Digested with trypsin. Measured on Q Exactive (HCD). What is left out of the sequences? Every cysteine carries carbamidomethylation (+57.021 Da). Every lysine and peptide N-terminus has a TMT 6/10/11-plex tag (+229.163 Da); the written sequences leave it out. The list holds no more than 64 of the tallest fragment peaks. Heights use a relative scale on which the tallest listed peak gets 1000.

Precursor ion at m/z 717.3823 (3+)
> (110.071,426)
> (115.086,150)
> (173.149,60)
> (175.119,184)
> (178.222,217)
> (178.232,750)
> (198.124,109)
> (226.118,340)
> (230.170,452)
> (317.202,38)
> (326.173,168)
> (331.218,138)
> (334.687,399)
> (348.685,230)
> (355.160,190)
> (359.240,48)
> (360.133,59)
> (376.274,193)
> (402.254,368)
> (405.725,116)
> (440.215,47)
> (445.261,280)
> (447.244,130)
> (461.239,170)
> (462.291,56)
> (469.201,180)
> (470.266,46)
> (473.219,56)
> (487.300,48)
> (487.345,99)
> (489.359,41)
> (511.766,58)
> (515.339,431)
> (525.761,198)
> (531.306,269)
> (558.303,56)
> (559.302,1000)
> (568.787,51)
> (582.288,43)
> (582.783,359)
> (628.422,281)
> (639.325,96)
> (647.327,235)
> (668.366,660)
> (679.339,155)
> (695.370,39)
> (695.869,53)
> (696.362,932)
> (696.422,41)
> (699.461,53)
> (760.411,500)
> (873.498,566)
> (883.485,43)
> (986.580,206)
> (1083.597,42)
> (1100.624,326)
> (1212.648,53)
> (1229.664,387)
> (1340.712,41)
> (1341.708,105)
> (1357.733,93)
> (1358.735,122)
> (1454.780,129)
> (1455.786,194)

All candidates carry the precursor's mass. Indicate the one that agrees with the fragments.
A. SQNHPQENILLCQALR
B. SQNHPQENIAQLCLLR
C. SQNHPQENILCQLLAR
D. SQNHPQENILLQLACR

SQNHPQENILLCQALR, choice A. Totals of matched b and y ions: 21 for A, 16 for B, 19 for C and 19 for D.

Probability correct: 99%
Fragment annotation: 110.071 imm(H), 175.119 y1, 198.124 internal-PQ-CO, 226.118 internal-PQ, 230.170 cleaved tag, 317.202 b1, 348.685 b4(2+), 355.160 internal-PQE, 359.240 y3, 360.133 internal-CQA, 445.261 b2, 461.239 b6(2+), 469.201 internal-PQEN, 473.219 internal-LCQA, 487.300 y4, 525.761 b7(2+), 531.306 a3, 559.302 b3, 582.288 internal-PQENI, 582.783 b8(2+), 639.325 b9(2+), 647.327 y5, 668.366 a4, 679.339 b4-NH3, 695.370 internal-PQENIL, 695.869 b10(2+), 696.362 b4, 760.411 y6, 873.498 y7, 986.580 y8, 1083.597 y9-NH3, 1100.624 y9, 1212.648 y10-NH3, 1229.664 y10, 1357.733 y11, 1358.735 y11 M+1, 1454.780 y12, 1455.786 y12 M+1